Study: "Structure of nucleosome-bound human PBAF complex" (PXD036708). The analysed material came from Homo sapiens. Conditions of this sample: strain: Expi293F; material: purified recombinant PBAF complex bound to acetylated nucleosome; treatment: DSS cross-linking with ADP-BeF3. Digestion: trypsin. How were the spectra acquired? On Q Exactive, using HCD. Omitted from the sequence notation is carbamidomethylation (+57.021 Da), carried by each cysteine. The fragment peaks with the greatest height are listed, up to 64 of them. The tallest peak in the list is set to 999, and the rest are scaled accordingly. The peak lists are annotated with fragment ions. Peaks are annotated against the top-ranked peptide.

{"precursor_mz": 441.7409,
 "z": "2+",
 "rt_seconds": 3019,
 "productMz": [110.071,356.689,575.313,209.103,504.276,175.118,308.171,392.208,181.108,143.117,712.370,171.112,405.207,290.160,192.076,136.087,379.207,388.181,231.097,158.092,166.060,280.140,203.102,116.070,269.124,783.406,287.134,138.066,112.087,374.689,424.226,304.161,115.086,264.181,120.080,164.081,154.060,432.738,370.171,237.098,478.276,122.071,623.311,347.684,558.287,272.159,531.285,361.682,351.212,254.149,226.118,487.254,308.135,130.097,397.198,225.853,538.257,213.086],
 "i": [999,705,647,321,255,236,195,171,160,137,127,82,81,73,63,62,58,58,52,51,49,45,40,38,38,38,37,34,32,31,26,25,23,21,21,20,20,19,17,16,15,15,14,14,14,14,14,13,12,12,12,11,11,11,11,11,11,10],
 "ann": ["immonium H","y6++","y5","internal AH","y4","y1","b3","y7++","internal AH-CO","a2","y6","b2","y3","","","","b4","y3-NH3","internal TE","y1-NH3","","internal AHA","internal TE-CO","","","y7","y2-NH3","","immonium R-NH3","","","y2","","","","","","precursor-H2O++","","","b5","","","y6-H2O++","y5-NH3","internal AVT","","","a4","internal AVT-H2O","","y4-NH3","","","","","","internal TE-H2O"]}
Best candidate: VAHAVTER (firm, 99%)
Calculated mass: 881.4719 Da
Error: -5.3 ppm
Explained intensity: 87%
Cleavages seen: 7 of 7
Species: Homo sapiens
Cleavage: one end was not made by the enzyme